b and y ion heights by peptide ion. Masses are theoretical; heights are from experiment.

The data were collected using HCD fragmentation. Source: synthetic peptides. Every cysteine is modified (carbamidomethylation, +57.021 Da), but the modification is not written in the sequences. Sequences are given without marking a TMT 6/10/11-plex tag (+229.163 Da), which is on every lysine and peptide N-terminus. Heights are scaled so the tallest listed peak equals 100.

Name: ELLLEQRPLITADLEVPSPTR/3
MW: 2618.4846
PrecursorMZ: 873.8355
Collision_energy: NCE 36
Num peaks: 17
175.119 38 y(1)
359.213 38 b(1)
472.297 38 b(2)
556.337 38 b(7)^2+
557.304 38 y(5)
585.381 50 b(3)
656.373 62 y(6)
698.465 38 b(4)
785.415 12 y(7)
827.508 62 b(5)
861.504 62 b(13)^2+
896.999 38 y(16)^2+
898.499 100 y(8)
982.567 38 b(15)^2+
1084.563 12 y(10)
1185.611 25 y(11)
1508.832 25 y(14)

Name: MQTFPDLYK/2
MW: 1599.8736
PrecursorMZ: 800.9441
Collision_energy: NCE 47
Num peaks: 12
361.211 100 b(1)
376.276 53 y(1)
384.229 5 y(4)^2+
489.269 95 b(2)
539.339 28 y(2)
590.317 51 b(3)
652.423 24 y(3)
737.385 11 b(4)
767.450 4 y(4)
864.503 15 y(5)
949.465 14 b(6)
1011.571 3 y(6)

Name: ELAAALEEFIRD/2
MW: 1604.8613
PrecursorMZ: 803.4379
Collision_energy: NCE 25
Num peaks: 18
359.213 33 b(1)
472.297 34 b(2)
543.334 27 b(3)
550.298 27 y(4)
614.371 24 b(4)
679.341 27 y(5)
685.408 21 b(5)
736.919 100 b(11)^2+
798.492 16 b(6)
808.384 7 y(6)
921.468 11 y(7)
927.535 27 b(7)
992.505 14 y(8)
1056.578 25 b(8)
1063.542 19 y(9)
1134.579 21 y(10)
1203.646 9 b(9)
1247.663 16 y(11)

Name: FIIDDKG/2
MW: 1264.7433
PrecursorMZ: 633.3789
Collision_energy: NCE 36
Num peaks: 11
377.239 75 b(1)
433.297 100 y(2)
490.323 62 b(2)
548.324 65 y(3)
595.863 10 b(6)^2+
603.407 31 b(3)
663.351 46 y(4)
718.434 71 b(4)
776.435 66 y(5)
833.461 74 b(5)
889.519 55 y(6)